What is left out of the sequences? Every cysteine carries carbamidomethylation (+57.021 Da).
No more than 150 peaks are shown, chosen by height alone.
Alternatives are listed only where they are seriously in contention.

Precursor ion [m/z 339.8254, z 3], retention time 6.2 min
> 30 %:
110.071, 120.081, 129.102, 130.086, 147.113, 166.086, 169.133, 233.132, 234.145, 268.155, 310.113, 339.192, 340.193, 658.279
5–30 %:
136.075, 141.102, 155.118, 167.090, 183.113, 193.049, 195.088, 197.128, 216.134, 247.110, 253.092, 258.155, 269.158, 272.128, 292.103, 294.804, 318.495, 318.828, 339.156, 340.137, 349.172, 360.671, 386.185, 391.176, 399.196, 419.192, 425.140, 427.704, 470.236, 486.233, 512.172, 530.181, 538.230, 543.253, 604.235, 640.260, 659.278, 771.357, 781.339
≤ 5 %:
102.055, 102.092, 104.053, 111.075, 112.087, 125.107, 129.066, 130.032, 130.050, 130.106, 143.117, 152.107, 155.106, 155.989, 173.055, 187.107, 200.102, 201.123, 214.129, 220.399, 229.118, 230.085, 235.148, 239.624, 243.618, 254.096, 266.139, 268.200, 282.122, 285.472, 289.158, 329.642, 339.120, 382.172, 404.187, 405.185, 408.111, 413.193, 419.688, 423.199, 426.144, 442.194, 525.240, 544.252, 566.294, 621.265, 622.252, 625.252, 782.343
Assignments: imm. M (104.053) | imm. H (110.071) | imm. H isotope (111.075) | y1-H2O (129.102) | y1-NH3 (130.086) | y1 (147.113) | y3-H2O++ (166.086) | DG internal (173.055) | b2-CH4SO (183.113) | GH internal (195.088) | ID-CO internal (201.123) | y2-H2O (216.134) | ID internal (229.118) | y2 (234.145) | y2 isotope (235.148) | y4++ (243.618) | b2 (247.110) | HD internal (253.092) | HD internal isotope (254.096) | y5++ (272.128) | DGH internal (310.113) | precursor-CH4SO+++ (318.495) | precursor-CH4SO+++ isotope (318.828) | y6++ (329.642) | y3 (349.172) | y7++ (386.185) | IDGH internal (423.199) | DGHD internal (425.140) | DGHD internal isotope (426.144) | y4 (486.233) | y5-H2O (525.240) | y5 (543.253) | y5 isotope (544.252) | y6-H2O (640.260) | y6 (658.279) | y6 isotope (659.278) | y7 (771.357)
Sequence: VM[+15.9949]IDGHDSK
Match probability: 0.90
Formula: C41H68N12O16S
Monoisotopic mass: 1016.4597 Da
Explained intensity: 52%
Bond coverage: 7 of 8
Organism: Homo sapiens

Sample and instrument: The origin of the sample is Homo sapiens. Digestion of the proteins employed trypsin. Fragmentation: HCD.